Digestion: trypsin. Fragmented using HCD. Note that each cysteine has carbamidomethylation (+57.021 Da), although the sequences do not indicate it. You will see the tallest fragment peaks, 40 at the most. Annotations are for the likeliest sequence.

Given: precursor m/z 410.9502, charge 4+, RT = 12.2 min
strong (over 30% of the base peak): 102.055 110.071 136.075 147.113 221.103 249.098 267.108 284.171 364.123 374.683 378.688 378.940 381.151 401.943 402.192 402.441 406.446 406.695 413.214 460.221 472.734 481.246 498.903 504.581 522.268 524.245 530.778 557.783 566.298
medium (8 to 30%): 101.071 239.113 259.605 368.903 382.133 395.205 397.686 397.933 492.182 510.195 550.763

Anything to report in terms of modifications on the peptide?
Yes, this peptide has acetylation on the N-terminus.

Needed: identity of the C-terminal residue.
Lysine [K].

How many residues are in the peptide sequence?
Length: 13 residues.

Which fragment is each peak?
101.071 -> Imm-Q; 102.055 -> a1; 110.071 -> Imm-H; 136.075 -> Imm-Y; 147.113 -> y1; 239.113 -> a2; 249.098 -> b2-H2O; 267.108 -> b2; 284.171 -> y2; 364.123 -> b3-H2O; 378.688 -> y12^4; 378.940 -> y12^4+i; 381.151 -> HDQ internal; 382.133 -> b3; 395.205 -> y3-H2O; 406.446 -> precursor-H2O^4; 406.695 -> precursor-NH3^4; 413.214 -> y3; 460.221 -> b8-H2O^2; 472.734 -> y7-NH3^2; 481.246 -> y7^2; 492.182 -> b4-H2O; 504.581 -> y12^3; 510.195 -> b4; 522.268 -> y8-NH3^2; 524.245 -> y4-NH3; 530.778 -> y8^2; 550.763 -> b9^2; 557.783 -> y9-NH3^2; 566.298 -> y9^2

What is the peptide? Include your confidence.
(ac)-SHDQAVRTYQEHK
Chance of being right: 99%